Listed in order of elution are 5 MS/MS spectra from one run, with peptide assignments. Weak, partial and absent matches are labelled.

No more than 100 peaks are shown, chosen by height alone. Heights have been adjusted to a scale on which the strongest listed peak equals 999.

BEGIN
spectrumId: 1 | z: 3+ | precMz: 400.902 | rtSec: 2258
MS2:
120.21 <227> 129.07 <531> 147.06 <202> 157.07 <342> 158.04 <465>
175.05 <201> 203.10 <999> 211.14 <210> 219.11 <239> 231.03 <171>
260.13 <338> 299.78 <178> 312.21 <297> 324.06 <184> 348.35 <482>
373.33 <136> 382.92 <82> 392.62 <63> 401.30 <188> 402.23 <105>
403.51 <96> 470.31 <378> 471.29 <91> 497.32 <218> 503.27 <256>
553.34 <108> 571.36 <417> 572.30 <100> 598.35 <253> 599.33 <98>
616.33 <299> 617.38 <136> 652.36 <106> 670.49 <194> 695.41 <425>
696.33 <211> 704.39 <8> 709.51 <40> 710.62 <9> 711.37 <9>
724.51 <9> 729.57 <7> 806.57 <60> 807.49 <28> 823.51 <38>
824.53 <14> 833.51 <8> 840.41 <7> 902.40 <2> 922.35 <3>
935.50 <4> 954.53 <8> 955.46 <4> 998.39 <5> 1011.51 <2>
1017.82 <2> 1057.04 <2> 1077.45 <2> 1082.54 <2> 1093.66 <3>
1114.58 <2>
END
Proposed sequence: no confident match

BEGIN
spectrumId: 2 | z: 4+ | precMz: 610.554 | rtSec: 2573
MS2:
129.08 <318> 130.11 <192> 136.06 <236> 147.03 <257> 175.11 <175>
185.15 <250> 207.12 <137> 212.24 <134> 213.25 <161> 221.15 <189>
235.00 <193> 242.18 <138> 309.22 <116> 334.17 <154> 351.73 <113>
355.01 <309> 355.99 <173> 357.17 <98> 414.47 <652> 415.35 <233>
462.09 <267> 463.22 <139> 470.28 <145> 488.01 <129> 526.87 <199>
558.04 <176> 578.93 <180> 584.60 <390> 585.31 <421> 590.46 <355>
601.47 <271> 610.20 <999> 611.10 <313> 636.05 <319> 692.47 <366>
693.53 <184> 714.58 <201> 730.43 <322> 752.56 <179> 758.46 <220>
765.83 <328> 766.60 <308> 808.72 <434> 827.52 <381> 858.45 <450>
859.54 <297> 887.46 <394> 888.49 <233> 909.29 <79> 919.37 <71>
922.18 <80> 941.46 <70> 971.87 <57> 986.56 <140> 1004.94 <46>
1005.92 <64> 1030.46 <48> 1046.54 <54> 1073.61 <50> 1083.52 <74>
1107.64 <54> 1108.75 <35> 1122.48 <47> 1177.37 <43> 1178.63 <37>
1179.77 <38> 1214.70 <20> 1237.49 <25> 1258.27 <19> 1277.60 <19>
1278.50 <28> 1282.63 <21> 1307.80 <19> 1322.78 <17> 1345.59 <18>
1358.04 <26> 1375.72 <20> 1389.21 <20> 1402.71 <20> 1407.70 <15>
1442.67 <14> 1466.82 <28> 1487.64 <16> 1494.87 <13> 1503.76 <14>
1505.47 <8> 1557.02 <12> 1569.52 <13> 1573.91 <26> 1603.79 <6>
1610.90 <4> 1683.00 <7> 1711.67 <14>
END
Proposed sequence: not identified

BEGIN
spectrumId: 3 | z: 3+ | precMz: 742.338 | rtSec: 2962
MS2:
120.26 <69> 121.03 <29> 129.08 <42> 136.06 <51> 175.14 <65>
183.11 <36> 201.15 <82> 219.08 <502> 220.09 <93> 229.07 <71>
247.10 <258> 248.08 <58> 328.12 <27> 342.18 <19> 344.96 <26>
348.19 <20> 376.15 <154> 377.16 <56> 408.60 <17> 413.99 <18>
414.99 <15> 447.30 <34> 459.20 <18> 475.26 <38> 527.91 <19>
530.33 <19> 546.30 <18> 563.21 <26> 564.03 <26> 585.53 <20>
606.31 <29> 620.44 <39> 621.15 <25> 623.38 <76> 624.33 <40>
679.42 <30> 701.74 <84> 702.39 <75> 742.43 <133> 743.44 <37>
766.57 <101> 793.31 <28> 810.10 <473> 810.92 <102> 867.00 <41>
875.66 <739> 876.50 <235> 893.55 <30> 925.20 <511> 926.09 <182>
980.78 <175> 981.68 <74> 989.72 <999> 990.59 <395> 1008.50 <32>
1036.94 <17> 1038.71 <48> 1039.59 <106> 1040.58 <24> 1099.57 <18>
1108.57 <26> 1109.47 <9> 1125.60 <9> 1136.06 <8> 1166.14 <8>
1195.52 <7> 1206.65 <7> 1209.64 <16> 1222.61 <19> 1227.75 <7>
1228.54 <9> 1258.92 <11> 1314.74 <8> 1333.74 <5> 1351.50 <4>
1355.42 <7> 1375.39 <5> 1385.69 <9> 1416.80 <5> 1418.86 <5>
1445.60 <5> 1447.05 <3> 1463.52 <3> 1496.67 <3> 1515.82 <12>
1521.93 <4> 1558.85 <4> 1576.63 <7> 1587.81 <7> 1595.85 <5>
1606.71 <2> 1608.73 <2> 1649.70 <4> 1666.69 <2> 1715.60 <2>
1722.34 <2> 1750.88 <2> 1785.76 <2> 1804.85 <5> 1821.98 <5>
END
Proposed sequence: none found

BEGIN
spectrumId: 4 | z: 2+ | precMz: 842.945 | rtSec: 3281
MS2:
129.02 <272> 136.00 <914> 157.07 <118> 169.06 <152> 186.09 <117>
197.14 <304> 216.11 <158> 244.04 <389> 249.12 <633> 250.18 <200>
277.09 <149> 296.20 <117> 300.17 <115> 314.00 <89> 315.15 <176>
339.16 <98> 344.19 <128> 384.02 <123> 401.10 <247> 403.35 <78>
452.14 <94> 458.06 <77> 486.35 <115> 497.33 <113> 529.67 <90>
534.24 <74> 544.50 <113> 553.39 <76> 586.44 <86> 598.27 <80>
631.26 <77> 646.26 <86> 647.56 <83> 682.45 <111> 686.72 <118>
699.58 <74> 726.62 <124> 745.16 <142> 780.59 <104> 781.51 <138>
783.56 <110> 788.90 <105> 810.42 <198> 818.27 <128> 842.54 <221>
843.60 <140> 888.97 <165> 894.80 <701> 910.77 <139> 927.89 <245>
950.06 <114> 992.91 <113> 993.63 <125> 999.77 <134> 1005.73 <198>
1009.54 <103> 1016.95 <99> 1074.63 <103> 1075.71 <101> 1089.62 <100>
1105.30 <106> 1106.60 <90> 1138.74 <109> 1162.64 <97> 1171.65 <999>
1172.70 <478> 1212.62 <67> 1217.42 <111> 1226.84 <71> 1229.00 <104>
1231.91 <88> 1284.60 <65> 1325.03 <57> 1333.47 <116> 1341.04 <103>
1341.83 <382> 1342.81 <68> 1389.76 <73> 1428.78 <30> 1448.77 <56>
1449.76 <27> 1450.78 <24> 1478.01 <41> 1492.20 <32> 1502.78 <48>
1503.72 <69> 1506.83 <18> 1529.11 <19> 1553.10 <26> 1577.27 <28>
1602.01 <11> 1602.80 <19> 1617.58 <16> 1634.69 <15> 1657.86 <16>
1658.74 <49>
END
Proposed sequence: TNQGIPELNASSVGVAK
Confidence in the match: 50%
Alternative assignments: nothing close
Peak annotations: 129.02 [y1-H2O]; 216.11 [b2]; 300.17 [y3-NH3]; 344.19 [b3]; 384.02 [b4-NH3]; 401.10 [b4]; 486.35 [a5]; 497.33 [b5-NH3]; 586.44 [y12++]; 647.56 [y7]; 1074.63 [y11]; 1171.65 [y12]; 1172.70 [y12 13C]; 1212.62 [b12]; 1284.60 [y13]; 1341.83 [y14]; 1342.81 [y14 13C]

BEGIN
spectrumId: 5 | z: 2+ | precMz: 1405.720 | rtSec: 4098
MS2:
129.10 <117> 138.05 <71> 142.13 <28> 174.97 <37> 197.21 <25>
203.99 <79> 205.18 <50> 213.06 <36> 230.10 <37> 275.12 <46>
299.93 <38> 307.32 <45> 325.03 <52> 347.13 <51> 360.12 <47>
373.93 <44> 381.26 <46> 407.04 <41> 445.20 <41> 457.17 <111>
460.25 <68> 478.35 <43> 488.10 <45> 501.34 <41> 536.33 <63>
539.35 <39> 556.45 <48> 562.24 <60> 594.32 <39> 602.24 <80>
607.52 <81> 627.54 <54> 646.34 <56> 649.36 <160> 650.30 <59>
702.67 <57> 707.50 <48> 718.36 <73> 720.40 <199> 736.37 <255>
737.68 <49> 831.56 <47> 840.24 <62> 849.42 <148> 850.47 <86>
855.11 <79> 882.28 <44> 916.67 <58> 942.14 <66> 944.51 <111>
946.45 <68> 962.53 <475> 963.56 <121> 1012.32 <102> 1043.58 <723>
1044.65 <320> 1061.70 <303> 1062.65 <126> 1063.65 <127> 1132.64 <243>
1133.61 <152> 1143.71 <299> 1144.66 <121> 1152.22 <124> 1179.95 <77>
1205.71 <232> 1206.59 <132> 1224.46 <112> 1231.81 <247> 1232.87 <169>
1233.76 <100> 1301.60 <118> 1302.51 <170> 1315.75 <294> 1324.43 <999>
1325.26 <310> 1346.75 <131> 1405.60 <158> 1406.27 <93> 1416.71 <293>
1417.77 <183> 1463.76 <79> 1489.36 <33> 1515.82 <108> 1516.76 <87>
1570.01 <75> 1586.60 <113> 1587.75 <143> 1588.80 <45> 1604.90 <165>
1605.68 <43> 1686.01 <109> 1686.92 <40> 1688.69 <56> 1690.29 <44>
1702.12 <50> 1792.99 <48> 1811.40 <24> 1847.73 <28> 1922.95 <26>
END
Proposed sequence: no peptide assigned

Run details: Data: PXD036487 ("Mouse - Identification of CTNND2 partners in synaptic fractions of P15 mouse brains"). This one is from Mus musculus. Sample conditions: strain: Swiss; material: brain synaptic membrane fraction; time: postnatal day 15. Protein digestion was performed with trypsin. These are HCD spectra acquired on Orbitrap Fusion. MS2 resolution: low (0.5 m/z tolerance).